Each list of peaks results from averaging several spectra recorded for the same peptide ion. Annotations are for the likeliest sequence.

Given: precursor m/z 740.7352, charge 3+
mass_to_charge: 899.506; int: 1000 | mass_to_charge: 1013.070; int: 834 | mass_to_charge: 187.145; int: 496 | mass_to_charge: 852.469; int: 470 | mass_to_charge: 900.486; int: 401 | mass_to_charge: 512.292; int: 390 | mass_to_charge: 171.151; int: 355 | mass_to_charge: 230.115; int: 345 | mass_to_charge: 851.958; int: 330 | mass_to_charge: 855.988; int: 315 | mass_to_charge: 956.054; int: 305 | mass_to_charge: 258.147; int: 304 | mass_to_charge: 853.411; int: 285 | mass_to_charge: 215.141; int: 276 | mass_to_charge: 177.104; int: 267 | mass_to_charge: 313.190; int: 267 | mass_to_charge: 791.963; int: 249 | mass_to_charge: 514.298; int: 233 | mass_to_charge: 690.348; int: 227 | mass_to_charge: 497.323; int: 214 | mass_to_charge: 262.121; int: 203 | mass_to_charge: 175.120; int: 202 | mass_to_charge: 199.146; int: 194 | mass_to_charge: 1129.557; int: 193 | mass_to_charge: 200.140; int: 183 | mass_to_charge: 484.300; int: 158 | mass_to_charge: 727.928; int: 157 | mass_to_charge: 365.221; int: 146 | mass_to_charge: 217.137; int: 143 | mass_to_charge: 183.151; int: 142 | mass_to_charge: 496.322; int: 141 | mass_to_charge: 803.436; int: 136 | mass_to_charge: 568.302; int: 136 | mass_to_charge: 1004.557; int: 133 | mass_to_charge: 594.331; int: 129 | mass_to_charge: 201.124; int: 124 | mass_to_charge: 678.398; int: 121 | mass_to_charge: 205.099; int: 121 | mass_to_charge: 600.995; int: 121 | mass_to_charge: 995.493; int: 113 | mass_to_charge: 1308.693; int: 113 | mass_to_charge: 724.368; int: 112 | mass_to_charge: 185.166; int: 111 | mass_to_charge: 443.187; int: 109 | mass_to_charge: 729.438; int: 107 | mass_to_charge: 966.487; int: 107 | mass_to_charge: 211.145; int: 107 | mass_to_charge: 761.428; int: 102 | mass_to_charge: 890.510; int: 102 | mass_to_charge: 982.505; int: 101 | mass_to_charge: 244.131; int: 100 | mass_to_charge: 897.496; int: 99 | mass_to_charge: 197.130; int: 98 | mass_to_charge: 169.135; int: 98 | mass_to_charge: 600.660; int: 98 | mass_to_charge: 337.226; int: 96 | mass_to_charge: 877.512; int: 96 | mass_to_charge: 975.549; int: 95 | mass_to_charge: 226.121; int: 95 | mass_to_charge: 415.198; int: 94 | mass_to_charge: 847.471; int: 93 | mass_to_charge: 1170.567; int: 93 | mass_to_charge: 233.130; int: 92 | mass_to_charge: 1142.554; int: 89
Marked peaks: 175.120 = y1 | 690.348 = y6 | 853.411 = y7 | 966.487 = y8 | 1129.557 = y9 | 897.496 = y15^2+ | 215.141 = b2 | 244.131 = y4-17^2+ | 197.130 = b2-18 | 975.549 = b9-17 | 187.145 = a2
ID: TIPDPKLNLVYIYGESLER 0.90
Elemental formula: C102H162N24O31
Theoretical neutral mass: 2219.1838 Da
Explained intensity: 17%
Backbone bonds with an ion: 7 of 18
Protein match: Phosphoglycerol transferase I (mdoB, P39401)
Organism: Escherichia coli
Order taken from the database: T1-I2, P3-D4, P5-V10, G14-E18

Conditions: Sample origin: Escherichia coli. Fragmentation | HCD.